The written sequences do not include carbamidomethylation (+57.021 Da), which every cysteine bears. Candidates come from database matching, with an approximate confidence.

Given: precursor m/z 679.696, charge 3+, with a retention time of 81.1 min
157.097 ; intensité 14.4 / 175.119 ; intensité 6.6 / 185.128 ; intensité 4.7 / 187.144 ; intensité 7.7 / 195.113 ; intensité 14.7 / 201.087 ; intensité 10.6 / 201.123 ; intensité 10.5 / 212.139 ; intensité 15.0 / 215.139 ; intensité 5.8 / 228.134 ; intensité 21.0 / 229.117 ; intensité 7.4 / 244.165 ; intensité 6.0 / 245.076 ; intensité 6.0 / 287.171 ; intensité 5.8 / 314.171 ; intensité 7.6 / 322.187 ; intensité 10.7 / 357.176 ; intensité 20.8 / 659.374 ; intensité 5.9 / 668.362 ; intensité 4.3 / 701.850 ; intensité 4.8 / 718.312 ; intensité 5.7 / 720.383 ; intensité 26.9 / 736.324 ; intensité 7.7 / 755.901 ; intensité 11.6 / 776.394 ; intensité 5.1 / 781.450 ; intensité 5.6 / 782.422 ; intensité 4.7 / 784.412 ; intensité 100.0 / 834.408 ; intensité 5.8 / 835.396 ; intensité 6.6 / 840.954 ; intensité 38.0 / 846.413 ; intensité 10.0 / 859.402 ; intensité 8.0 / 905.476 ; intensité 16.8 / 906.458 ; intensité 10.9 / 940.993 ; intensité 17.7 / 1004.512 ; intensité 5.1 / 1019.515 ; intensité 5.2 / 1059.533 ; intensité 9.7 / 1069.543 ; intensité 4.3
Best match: [Carbamyl]-LAEIGAPIQGNREELVER
Certainty: 90%
Next best: none
PTMs: carbamylation on the N-terminus; Theoretical neutral mass: 2036.0651 Da; Matched intensity: 63%; Protein: Splicing factor 3B subunit 2 (SF3B2, Q13435); Protein positions: 36-53; Protein's organism: Homo sapiens; Neutral mass: 2036.066 Da; Residues the ladder does not order: P7-E17
Peak annotations: y1 175.119 | y12++ 720.383 | y13++ 755.901 | y14++ 784.412 | y15++ 840.954 | y16++ 905.476 | y17++ 940.993 | b1 157.097 | b2 228.134 | b3 357.176 | internal AE 201.087 | internal VE-CO 201.123 | internal VE 229.117 | internal AEI 314.171

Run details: The sample was taken from Homo sapiens. Sample conditions: strain: NB4; material: cells; medium: RPMI-1640; method: label-free nanoLC-MS/MS, Q Exactive, Top10 HCD. Digestion protease: trypsin. Fragmentation | HCD.